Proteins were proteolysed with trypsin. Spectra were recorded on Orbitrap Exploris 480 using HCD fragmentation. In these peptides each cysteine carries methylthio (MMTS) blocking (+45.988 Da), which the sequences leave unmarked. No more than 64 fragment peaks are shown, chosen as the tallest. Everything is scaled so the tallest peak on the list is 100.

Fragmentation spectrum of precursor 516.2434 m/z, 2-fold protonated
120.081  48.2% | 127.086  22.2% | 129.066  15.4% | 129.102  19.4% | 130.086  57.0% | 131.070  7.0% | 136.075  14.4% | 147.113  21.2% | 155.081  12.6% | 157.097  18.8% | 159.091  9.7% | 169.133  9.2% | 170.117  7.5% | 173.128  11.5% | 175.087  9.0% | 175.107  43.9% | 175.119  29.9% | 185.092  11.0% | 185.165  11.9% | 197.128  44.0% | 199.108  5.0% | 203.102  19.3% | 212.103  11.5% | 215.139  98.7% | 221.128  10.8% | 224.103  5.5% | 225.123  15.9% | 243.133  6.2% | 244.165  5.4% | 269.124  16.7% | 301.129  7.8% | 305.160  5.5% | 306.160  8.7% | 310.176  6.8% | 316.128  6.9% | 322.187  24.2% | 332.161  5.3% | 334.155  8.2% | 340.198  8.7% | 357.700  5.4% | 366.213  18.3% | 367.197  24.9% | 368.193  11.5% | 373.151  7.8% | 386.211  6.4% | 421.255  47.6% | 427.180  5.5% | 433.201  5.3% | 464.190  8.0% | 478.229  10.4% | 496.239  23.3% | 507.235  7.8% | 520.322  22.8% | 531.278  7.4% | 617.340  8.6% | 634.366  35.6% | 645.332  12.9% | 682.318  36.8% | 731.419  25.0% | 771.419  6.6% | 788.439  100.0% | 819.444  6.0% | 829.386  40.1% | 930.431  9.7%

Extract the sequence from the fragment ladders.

Taking the precursor at m/z 516.2434 with its charge of 2+, we get a neutral mass of 1030.472 Da.

The y series goes from the C-terminus, and its starting value is water plus a proton (19.018):
y1 147.113: +128.095 = K
y2 310.176: +163.063 = Y
y3 367.197: +57.021 = G
y4 496.239: +129.042 = E
y5 682.318: +186.079 = W
y6 829.386: +147.068 = F
y7 930.431: +101.045 = T
Remainder from the last y ion to MH+: 101.05 = T

Matched peptide: TTFWEGYK. Calculated mass: 1030.476 Da.

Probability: 99%
What each peak is: 130.09 y1-NH3 | 120.08 imm F | 175.11 a2 | 829.39 y6 | 682.32 y5 | 367.20 y3 | 496.24 y4 | 147.11 y1 | 129.10 y1-H2O | 203.10 b2 | 136.08 imm Y | 185.09 b2-H2O | 478.23 y4-H2O | 930.43 y7 | 159.09 imm W | 507.24 prec-H2O²⁺ | 373.15 WEG internal | 310.18 y2 | 332.16 b3-H2O